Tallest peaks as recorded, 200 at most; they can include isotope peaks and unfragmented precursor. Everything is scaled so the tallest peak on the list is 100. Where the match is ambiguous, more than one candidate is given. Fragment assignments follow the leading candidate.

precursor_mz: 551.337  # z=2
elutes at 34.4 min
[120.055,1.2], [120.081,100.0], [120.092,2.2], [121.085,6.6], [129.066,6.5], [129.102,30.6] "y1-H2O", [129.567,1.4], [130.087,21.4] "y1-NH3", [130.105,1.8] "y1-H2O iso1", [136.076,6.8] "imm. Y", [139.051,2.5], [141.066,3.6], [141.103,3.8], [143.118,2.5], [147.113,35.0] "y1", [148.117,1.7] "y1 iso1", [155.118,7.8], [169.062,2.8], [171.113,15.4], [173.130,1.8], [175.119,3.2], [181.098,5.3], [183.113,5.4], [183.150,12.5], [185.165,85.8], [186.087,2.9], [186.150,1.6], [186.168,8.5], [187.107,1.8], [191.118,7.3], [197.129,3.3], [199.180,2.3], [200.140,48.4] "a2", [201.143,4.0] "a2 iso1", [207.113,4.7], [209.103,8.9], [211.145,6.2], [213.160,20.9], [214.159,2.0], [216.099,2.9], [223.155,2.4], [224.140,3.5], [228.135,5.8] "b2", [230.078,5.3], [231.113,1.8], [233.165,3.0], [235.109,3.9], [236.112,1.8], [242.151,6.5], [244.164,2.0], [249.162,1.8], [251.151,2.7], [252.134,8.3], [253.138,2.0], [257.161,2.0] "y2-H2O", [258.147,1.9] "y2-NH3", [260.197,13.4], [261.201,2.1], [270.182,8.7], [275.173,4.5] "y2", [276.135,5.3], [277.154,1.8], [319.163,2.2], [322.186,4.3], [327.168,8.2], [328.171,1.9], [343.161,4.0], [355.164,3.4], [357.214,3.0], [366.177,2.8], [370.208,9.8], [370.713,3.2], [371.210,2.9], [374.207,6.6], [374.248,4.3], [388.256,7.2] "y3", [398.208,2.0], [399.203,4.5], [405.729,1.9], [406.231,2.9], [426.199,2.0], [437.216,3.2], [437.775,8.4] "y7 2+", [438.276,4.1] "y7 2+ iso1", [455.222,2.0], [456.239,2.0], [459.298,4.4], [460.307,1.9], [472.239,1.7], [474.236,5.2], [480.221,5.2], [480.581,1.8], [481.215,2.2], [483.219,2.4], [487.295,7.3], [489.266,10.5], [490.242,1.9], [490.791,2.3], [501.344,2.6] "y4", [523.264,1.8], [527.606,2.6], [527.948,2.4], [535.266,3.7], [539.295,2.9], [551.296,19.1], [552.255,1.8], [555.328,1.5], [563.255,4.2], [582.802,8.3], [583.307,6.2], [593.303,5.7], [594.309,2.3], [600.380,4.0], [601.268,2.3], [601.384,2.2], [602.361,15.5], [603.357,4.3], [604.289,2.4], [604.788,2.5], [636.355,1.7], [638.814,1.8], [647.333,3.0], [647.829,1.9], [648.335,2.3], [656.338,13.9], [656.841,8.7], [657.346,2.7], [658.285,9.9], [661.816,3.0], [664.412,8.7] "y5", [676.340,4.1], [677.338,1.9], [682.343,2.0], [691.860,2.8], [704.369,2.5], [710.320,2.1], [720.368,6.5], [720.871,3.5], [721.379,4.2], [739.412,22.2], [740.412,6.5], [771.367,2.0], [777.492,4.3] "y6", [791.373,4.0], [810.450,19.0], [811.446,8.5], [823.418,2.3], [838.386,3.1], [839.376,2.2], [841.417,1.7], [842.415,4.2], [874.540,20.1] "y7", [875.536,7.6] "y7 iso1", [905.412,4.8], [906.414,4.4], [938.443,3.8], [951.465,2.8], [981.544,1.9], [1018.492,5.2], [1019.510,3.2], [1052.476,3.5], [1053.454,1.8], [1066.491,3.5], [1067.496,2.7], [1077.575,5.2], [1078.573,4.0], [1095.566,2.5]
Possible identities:
- NIPLYILQK	99%
Intensity explained: 21%
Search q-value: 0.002
Observed mass: 1100.659 Da
Stretches of unproven order: N1-I2

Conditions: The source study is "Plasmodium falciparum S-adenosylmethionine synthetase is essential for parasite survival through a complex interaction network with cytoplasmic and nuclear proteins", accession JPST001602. Conditions of this sample: organism: Plasmodium falciparum; strain: NF54; extract: streptavidin pull-down of biotinylated proteins; method: nanoLC-MS/MS Orbitrap Exploris 480 DDA positive mode. The proteins were cleaved with trypsin. Fragmentation was done with HCD.